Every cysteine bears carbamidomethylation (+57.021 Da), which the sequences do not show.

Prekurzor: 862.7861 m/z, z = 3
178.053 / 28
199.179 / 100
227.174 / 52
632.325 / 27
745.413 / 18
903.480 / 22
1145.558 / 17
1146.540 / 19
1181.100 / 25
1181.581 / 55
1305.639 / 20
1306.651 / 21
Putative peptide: LLATVEEFAHGISVDTSALESLAGR
Probability: 0.60
Measured neutral mass: 2585.336 Da
Ion assignments:
199.179: a2
227.174: b2
632.325: y6
903.480: b8
1306.651: y13 13C
1305.639: y13
745.413: y7

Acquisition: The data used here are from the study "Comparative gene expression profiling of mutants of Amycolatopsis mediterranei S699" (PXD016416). Species sampled: Amycolatopsis mediterranei S699. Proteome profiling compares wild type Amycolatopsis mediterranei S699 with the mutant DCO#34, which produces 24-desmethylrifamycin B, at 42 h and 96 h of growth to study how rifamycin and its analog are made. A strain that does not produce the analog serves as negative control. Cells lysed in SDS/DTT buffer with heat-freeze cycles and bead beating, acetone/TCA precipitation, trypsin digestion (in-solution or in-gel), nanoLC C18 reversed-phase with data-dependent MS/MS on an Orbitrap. Experimental condition: material: cells. Digestion was done with trypsin. Source instrument: Q Exactive.